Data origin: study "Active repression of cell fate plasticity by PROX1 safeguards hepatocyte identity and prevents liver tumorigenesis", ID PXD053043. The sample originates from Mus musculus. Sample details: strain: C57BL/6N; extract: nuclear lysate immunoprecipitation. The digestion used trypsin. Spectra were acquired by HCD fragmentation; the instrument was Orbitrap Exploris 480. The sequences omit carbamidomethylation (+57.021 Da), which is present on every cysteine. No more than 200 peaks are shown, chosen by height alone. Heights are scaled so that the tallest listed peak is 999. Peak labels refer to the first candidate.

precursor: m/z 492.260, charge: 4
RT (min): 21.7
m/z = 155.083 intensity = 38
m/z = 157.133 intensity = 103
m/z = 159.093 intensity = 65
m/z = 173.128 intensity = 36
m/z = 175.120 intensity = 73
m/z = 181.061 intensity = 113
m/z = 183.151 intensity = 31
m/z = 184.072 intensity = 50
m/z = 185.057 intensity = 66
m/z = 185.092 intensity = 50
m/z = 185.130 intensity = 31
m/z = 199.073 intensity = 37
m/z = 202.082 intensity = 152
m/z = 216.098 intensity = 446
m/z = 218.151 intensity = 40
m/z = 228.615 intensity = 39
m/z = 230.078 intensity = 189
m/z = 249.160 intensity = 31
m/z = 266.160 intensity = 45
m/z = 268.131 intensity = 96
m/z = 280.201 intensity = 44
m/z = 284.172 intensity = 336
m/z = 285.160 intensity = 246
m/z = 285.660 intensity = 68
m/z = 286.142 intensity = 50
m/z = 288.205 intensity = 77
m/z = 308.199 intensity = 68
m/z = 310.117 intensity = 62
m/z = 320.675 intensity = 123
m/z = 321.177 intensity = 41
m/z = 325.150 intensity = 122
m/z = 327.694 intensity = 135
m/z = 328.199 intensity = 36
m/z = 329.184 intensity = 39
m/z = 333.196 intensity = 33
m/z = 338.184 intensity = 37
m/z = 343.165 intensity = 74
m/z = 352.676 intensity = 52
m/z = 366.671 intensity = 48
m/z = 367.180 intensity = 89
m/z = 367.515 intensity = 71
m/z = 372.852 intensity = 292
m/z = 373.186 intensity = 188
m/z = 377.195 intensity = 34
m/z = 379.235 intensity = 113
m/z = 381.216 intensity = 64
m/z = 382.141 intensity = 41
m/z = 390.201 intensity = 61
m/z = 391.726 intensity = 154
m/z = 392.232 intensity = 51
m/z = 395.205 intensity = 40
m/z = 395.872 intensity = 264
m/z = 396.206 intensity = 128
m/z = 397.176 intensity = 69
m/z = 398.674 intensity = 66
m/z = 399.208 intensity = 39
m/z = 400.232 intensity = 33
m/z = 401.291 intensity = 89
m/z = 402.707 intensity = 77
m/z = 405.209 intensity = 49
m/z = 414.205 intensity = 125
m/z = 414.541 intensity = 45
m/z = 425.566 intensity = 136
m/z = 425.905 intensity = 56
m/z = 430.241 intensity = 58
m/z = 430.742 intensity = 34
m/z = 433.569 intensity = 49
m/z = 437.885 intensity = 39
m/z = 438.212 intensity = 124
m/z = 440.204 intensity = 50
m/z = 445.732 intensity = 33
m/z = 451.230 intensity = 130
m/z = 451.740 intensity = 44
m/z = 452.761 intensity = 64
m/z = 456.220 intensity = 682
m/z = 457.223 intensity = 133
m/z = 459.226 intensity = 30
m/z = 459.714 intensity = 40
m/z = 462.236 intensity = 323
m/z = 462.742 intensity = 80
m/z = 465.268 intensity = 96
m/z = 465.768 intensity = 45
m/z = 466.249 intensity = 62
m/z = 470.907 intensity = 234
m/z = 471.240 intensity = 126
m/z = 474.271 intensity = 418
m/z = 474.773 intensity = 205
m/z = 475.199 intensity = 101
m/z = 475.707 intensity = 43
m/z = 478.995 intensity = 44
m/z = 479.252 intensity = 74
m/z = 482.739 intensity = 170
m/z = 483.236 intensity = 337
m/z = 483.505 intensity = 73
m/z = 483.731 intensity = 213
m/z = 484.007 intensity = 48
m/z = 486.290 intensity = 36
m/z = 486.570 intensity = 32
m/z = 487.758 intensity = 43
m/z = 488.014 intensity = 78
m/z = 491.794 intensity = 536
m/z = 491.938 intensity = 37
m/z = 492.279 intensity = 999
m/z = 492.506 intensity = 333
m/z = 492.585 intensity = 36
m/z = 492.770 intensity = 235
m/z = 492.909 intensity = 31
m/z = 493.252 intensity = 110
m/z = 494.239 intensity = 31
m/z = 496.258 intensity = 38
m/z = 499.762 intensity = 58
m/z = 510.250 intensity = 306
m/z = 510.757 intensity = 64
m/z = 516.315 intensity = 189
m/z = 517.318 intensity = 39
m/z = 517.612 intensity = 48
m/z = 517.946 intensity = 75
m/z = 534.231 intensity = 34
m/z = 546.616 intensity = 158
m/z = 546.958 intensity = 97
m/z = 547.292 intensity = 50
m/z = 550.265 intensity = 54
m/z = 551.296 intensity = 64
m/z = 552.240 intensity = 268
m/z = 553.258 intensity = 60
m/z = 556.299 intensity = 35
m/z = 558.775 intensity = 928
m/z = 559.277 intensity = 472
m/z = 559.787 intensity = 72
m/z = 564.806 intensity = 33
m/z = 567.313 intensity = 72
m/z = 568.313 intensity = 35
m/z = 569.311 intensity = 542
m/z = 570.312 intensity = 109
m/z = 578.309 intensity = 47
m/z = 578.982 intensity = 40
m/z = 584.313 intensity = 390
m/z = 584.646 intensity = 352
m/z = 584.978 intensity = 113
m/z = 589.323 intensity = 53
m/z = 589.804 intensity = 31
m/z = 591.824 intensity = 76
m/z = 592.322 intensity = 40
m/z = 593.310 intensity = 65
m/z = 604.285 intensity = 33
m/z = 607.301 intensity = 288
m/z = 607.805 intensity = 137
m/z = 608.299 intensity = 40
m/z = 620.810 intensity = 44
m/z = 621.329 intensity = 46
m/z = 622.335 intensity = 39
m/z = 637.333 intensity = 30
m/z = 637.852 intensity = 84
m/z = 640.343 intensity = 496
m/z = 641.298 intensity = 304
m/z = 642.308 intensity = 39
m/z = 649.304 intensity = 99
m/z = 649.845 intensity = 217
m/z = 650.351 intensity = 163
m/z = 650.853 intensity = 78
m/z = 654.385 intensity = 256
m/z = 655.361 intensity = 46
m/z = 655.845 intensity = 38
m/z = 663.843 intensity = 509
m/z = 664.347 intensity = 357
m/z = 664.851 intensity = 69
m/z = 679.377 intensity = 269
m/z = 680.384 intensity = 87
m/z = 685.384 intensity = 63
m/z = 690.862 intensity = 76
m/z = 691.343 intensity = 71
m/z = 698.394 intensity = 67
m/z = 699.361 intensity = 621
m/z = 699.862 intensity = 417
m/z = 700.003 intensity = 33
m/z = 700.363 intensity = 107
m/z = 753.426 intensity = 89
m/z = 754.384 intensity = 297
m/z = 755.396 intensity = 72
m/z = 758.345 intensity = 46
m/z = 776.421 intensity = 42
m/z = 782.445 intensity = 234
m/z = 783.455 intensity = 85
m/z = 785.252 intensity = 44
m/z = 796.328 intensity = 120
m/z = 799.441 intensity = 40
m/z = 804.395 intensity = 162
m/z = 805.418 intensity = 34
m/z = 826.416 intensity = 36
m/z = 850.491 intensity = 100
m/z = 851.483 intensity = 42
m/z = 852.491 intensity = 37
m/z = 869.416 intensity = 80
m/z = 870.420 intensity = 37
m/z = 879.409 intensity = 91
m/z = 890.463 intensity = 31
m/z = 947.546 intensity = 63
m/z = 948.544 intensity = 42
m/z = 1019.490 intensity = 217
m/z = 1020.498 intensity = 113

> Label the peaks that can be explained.
558.775 [b10++], 456.220 [y4], 699.361 [b13++], 569.311 [y5], 663.843 [b12++], 640.343 [y6], 559.277 [b10++ isotope], 216.098 [b2], 474.271 [y9++], 699.862 [b13++ isotope], 584.313 [y16+++], 664.347 [b12++ isotope], 584.646 [y16+++ isotope], 284.172 [y2], 510.250 [b9++], 372.852 [b10+++], 607.301 [b11++], 285.160 [y5++], 1019.490 [b9], 474.773 [y9++ isotope], 373.186 [b10+++ isotope], 546.616 [y15+++], 607.805 [b11++ isotope], 457.223 [y4 isotope], 438.212 [y4-H2O], 320.675 [y6++], 584.978 [y16+++ 2nd isotope], 379.235 [int PPLA], 1020.498 [b9 isotope], 570.312 [y5 isotope], 700.363 [b13++ 2nd isotope], 157.133 [int LA-CO], 465.268 [y9-H2O++], 268.131 [b5-H2O++], 753.426 [y7], 488.014 [parent-H2O++++ isotope], 517.946 [y14+++ isotope], 567.313 [int PLAIGD], 664.851 [b12++ 2nd isotope], 285.660 [y5++ isotope], 308.199 [int PPL], 510.757 [b9++ isotope], 551.296 [y5-H2O], 310.117 [int GDH], 550.265 [b10-NH3++], 286.142 [int IGD], 405.209 [b11+++], 517.612 [y14+++], 266.160 [y2-H2O], 465.768 [y9-H2O++ isotope], 487.758 [parent-H2O++++], 321.177 [y6++ isotope], 329.184 [b3], 228.615 [y4++], 199.073 [b2-NH3], 338.184 [int LSH], 568.313 [int PLAIGD isotope], 377.195 [b7++], 445.732 [b8++], 185.130 [int LA]

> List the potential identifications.
  SQLSHLSHEPPLAIGDHK | 0.99

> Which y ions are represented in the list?
y2, y4, y5, y6, y7, y9, y14, y15 and y16.